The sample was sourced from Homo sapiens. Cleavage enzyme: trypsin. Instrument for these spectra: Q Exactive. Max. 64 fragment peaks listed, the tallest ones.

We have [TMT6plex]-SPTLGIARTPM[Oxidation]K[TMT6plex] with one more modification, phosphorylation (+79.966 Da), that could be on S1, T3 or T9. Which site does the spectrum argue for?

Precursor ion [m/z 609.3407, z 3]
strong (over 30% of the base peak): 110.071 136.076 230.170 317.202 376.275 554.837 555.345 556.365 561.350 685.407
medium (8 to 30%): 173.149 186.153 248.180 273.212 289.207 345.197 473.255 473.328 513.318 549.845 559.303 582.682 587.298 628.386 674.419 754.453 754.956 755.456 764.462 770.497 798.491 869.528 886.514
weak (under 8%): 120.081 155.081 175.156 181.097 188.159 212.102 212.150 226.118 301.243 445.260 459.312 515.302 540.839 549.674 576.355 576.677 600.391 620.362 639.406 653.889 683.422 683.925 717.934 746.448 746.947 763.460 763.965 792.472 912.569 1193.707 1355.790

Judged by b5 at 685.407, b6 at 798.491 and b7 at 869.528, the fit is to T9 and not to T3. The evidence from b1 at 317.202, b5 at 685.407 and b6 at 798.491 fits T9 and not S1. Assigned site T9: [TMT6plex]-SPTLGIART[Phospho]PM[Oxidation]K[TMT6plex].

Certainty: 99%
Marked peaks: whole tag (230.17); a1 (289.21); b1 (317.20); y1 (376.28); y2-CH4SO (459.31); b8++ (513.32); b3 (515.30); b9-H3PO4++ (554.84); y3-CH4SO (556.37); p-H3PO4+++ (576.68); a4 (600.39); y3 (620.36); b4 (628.39); b5 (685.41); a6 (770.50); b6 (798.49); b7 (869.53)